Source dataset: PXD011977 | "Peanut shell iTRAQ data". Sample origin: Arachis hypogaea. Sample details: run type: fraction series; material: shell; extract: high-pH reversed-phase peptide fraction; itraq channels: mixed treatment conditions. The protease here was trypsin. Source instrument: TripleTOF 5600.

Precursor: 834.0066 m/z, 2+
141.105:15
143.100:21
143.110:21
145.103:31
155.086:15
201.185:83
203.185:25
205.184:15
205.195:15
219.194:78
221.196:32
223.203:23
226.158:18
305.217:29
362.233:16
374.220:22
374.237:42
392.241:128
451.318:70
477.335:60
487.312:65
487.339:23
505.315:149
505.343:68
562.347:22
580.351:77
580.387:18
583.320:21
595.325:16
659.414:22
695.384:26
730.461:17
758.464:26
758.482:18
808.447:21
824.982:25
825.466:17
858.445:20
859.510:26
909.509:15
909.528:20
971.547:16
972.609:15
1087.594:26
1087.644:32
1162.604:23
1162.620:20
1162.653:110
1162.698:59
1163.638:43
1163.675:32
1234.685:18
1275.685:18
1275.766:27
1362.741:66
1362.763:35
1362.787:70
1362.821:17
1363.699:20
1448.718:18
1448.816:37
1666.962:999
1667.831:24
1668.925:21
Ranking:
1. (itraq8)-SLPGVTIDEK(itraq8) (very high, 99%)
Mods: an iTRAQ 8-plex tag on the N-terminus and an iTRAQ 8-plex tag on K10; Elemental formula: C60[13C]14H127N17[15N]2O23; Calculated mass: 1665.9763 Da; Error: +13.4 ppm; Bonds covered: 8 of 9; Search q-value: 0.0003; Neutral mass: 1665.999 Da; Order taken from the database: P3-G4
Peaks accounted for:
141.105:15 ?
143.100:21 ?
143.110:21 ?
145.103:31 ?
155.086:15 ?
201.185:83 ?
203.185:25 ?
205.184:15 ?
205.195:15 ?
219.194:78 ?
221.196:32 ?
223.203:23 ?
226.158:18 ?
305.217:29 ?
362.233:16 ?
374.220:22 ?
374.237:42 ?
392.241:128 b1
451.318:70 y1
477.335:60 a2
487.312:65 b2-H2O
487.339:23 ?
505.315:149 ?
505.343:68 ?
562.347:22 y2-H2O
580.351:77 y2
580.387:18 ?
583.320:21 ?
595.325:16 ?
659.414:22 b4
695.384:26 y3
730.461:17 ?
758.464:26 b5
758.482:18 ?
808.447:21 ?
824.982:25 precursor-H2O^2+
825.466:17 precursor-NH3^2+
858.445:20 ?
859.510:26 b6
909.509:15 ?
909.528:20 y5
971.547:16 ?
972.609:15 b7
1087.594:26 ?
1087.644:32 b8
1162.604:23 ?
1162.620:20 ?
1162.653:110 y8
1162.698:59 ?
1163.638:43 ?
1163.675:32 ?
1234.685:18 ?
1275.685:18 ?
1275.766:27 y9
1362.741:66 ?
1362.763:35 ?
1362.787:70 ?
1362.821:17 ?
1363.699:20 ?
1448.718:18 ?
1448.816:37 ?
1666.962:999 ?
1667.831:24 ?
1668.925:21 ?